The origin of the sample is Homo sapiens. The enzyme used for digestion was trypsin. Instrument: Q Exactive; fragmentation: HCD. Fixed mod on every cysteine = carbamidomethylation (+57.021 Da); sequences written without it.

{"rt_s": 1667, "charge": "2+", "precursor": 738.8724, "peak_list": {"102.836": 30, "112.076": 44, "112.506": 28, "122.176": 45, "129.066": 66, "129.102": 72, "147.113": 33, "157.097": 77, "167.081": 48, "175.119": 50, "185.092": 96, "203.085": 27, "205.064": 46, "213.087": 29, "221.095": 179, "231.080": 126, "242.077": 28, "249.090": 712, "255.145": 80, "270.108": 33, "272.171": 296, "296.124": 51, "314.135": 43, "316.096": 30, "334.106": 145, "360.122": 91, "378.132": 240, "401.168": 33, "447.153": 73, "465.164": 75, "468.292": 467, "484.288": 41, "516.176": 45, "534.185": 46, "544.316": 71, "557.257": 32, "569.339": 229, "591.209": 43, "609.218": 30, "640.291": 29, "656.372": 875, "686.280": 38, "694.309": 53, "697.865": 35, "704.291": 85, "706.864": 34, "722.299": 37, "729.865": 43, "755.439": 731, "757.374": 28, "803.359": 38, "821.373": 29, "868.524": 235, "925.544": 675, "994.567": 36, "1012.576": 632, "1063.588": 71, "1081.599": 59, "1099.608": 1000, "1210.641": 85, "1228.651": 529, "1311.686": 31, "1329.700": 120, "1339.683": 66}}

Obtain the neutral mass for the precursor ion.
1475.730 Da; that is (m/z − 1.00728) times 2.

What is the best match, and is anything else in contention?
M(ox)TESSGLVSTPVPR 0.99

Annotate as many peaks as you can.
175.119 → y1
272.171 → y2
468.292 → y4
569.339 → y5
656.372 → y6
755.439 → y7
868.524 → y8
925.544 → y9
1012.576 → y10
1099.608 → y11
1228.651 → y12
1329.700 → y13
249.090 → b2
378.132 → b3
465.164 → b4
609.218 → b6
722.299 → b7
821.373 → b8
255.145 → y2-NH3
994.567 → y10-H2O
1081.599 → y11-H2O
1210.641 → y12-H2O
1311.686 → y13-H2O
185.092 → b2-CH4SO
231.080 → b2-H2O
314.135 → b3-CH4SO
360.122 → b3-H2O
401.168 → b4-CH4SO
447.153 → b4-H2O
534.185 → b5-H2O
591.209 → b6-H2O
704.291 → b7-H2O
757.374 → b8-CH4SO
803.359 → b8-H2O
221.095 → a2
694.309 → a7
729.865 → prec-H2O++

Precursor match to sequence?
Calc. m/z 738.8718, error +0.8 ppm.

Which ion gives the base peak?
m/z 1099.608 is y11: the last 11 residues (SSGLVSTPVPR), charge 1+.

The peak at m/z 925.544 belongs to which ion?
m/z 925.544 = y9; the last 9 residues (GLVSTPVPR), charge 1+.

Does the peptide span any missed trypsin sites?
There are none.